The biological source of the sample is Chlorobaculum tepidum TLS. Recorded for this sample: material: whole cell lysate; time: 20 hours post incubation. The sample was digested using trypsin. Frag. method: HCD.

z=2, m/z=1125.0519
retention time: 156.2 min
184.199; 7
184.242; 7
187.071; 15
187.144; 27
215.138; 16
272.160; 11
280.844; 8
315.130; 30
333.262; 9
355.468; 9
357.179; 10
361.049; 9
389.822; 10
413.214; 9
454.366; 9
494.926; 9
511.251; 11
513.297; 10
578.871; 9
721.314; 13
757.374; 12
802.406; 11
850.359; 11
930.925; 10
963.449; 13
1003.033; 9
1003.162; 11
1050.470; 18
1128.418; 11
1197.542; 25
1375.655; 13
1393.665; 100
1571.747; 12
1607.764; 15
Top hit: TLGEQIDVPVFSIEEQDAMK
P(correct): 99%
Mods: none
Molecular formula: C98H157N23O35S
Precursor error: -1.8 ppm
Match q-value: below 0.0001
Source protein: Signal recognition particle protein (ffh, Q8KD87)
Order not shown by the fragments: T1-L2, E4-I6, P9-V10, E15-K20
Peak identities: 187.071 is int GE, 187.144 is a2+, 215.138 is b2+, 272.160 is b3+, 315.130 is int GEQ, 357.179 is int QID, 511.251 is b5-H2O+, 721.314 is y6+, 757.374 is b7+, 850.359 is y7+, 963.449 is y8+, 1050.470 is y9+, 1197.542 is y10+, 1375.655 is y12-H2O+, 1393.665 is y12+, 1607.764 is y14+